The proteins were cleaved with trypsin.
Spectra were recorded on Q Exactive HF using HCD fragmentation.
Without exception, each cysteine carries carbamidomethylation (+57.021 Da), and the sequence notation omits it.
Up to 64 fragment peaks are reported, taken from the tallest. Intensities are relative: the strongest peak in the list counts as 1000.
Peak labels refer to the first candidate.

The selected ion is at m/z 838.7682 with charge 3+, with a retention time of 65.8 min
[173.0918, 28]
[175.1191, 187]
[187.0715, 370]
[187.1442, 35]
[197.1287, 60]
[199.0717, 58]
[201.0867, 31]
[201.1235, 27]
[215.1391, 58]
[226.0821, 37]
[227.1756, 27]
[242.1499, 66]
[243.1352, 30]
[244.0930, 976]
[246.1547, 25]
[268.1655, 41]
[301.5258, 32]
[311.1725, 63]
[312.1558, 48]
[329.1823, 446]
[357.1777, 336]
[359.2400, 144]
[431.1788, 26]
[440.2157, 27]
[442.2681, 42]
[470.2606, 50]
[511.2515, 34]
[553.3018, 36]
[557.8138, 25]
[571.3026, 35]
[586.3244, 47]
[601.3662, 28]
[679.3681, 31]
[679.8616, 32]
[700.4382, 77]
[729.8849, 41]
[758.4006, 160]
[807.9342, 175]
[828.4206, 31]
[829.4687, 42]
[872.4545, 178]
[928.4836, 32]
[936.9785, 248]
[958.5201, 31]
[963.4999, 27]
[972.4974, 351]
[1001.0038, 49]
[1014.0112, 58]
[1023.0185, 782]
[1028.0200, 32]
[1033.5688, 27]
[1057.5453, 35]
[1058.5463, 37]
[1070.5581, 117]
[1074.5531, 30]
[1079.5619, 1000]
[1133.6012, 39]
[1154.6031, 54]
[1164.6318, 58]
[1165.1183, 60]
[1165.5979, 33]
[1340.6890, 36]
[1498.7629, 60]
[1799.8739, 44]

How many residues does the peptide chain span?
Residue count: 23.

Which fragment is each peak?
175.1191 y1 +R
246.1547 y2 +A
359.2400 y3 +L
601.3662 y5 +LE
700.4382 y6 +V
829.4687 y7 +E
958.5201 y8 +E
557.8138 y9²⁺ +R
586.3244 y10²⁺ +G
679.3681 y11²⁺ +W
729.8849 y12²⁺ +T
758.4006 y13²⁺ +G
807.9342 y14²⁺ +V
872.4545 y15²⁺ +E
936.9785 y16²⁺ +E
972.4974 y17²⁺ +A
1023.0185 y18²⁺ +T
1079.5619 y19²⁺ +L
187.0715 b2 +DA
244.0930 b3 +G
357.1777 b4 +I
470.2606 b5 +L
571.3026 b6 +T
1014.0112 b19²⁺
1340.6890 y11-NH3
1498.7629 y13-NH3
963.4999 y17-H2O²⁺
1070.5581 y19-H2O²⁺
226.0821 b3-H2O
553.3018 b6-H2O
329.1823 a4
442.2681 a5
173.0918 TA internal
187.1442 LT-CO internal
197.1287 LT-H2O internal
201.0867 AE internal
215.1391 LT internal
227.1756 IL internal
242.1499 AGI internal
243.1352 LE internal
431.1788 TAEE internal

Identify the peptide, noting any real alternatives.
DAGILTAEEVGTWGREEVLELAR
Confidence in the match: 99%
Also possible: -

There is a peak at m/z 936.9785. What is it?
It is y16²⁺ at m/z 936.9785: the last 16 residues (EEVGTWGREEVLELAR), charge 2+.

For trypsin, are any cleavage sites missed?
1 (after R15).